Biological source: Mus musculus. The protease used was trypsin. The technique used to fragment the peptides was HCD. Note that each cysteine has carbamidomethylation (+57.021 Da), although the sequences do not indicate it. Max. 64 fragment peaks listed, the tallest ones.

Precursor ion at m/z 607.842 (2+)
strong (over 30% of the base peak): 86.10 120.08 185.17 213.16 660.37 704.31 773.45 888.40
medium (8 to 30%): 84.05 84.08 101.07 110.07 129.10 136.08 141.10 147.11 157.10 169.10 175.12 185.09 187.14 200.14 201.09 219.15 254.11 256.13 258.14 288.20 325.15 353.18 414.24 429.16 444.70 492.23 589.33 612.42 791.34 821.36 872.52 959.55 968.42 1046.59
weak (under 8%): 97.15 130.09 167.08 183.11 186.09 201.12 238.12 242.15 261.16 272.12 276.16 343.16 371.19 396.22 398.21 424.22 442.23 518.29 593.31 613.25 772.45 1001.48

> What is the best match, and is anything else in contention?
* APSSVIAATELR 0.99

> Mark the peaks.
84.05 immonium E-H2O, 86.10 immonium L/I, 141.10 a_2, 169.10 b_2, 175.12 y_1, 238.12 b_3-H2O, 254.11 PSS-H2O internal, 256.13 b_3, 272.12 PSS internal, 288.20 y_2, 325.15 b_4-H2O, 343.16 b_4, 371.19 PSSV internal, 414.24 a_5, 424.22 b_5-H2O, 442.23 b_5, 518.29 y_4, 589.33 y_5, 660.37 y_6, 773.45 y_7, 872.52 y_8, 959.55 y_9, 1046.59 y_10

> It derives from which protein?
C-X-C motif chemokine 5 (Cxcl5, P50228), residues 41 to 52; it is shared, with other genes numbering 1.

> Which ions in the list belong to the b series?
b2, b3, b4 and b5.